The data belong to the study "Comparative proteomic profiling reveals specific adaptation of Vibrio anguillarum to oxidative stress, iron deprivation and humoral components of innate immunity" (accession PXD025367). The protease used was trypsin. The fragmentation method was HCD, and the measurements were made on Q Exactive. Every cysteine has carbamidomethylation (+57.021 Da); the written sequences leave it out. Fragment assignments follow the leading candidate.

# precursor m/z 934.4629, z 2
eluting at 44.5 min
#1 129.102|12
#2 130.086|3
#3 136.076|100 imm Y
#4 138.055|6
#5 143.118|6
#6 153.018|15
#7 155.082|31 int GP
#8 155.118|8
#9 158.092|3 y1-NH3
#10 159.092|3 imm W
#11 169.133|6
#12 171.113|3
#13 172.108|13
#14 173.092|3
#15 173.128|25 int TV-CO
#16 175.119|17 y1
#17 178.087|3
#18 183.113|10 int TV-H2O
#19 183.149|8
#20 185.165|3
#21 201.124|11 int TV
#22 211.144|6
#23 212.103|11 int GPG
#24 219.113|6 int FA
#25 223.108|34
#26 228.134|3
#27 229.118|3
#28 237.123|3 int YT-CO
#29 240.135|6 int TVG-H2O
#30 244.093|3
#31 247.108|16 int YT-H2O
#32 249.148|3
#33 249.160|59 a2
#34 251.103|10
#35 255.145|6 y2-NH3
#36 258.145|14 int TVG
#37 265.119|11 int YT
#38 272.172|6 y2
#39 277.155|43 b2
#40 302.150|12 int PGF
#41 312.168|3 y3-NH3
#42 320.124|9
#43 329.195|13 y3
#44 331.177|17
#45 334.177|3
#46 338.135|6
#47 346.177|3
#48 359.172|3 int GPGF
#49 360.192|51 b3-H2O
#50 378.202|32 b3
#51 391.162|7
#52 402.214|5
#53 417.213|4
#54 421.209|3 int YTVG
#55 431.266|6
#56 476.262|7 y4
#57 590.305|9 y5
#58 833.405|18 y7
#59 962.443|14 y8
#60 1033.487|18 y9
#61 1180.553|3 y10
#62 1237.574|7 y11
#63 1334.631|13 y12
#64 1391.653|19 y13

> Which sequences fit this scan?
1) LYTVGPGFAEGWNFGPR, 0.99

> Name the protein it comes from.
DdhB (ddhB, O31005), residues 248 to 264 (not unique: other genes encoding it, 1).

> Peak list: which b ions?
b2 and b3.

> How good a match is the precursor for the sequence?
Referenced to the computed m/z of 934.4599, the error is +3.2 ppm.

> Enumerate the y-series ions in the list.
y1, y2, y3, y4, y5, y7, y8, y9, y10, y11, y12 and y13.